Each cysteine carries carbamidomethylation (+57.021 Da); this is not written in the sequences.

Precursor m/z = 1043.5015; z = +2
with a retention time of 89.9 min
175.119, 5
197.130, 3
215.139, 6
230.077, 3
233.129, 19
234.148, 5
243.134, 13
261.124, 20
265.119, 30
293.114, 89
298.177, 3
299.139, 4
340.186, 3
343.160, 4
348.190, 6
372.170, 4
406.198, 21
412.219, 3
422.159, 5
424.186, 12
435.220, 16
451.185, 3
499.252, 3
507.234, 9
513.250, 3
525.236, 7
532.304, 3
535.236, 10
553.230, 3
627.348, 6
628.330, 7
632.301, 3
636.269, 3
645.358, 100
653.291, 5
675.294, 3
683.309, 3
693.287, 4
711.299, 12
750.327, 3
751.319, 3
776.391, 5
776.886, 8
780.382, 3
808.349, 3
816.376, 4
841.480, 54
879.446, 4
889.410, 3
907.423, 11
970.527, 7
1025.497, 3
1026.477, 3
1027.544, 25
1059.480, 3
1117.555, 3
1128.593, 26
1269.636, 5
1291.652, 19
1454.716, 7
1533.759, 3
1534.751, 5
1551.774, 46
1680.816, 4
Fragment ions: [(645.358, "y6"), (293.114, "b2"), (841.480, "y8"), (1551.774, "y14"), (265.119, "a2"), (1128.593, "y11"), (1027.544, "y10"), (406.198, "b3"), (261.124, "internal PY"), (233.129, "internal PY-CO"), (1291.652, "y12"), (435.220, "y4"), (243.134, "internal EI"), (711.299, "internal PYYTGE"), (424.186, "internal PYY"), (535.236, "b4"), (776.886, "y14 2+ M+1"), (628.330, "y6-NH3"), (970.527, "y9"), (525.236, "internal PYYT"), (1454.716, "y13"), (348.190, "y3"), (627.348, "y6-H2O"), (215.139, "internal EI-CO"), (1534.751, "y14-NH3"), (776.391, "y14 2+"), (234.148, "y2"), (1680.816, "y15"), (1533.759, "y14-H2O"), (197.130, "internal PV"), (499.252, "internal PLSNS"), (451.185, "internal YTGE"), (553.230, "internal EPYY"), (632.301, "b5"), (412.219, "internal PLSN"), (340.186, "internal IEP"), (1059.480, "b8"), (298.177, "internal PLS")]
Proposed sequence: YEIEPYYTGEPVPLSNSK (very strong, 99%)
Chemical formula: C96H140N20O32; Mass error: -2.8 ppm; Observed mass: 2084.988 Da; Stretches of unproven order: Y1-E2, P11-V12, P13-L14, S17-K18

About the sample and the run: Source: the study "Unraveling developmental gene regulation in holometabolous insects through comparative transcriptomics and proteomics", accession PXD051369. The sample was obtained from Bombyx mori. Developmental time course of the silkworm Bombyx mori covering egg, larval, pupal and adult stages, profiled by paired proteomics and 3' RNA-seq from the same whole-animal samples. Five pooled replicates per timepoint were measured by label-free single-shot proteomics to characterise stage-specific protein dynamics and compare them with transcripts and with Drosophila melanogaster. Sample conditions: material: whole animal; time: egg, freshly laid (white); stage: egg. The enzyme used for digestion was trypsin. Spectra were recorded on Orbitrap Exploris 480 using HCD fragmentation.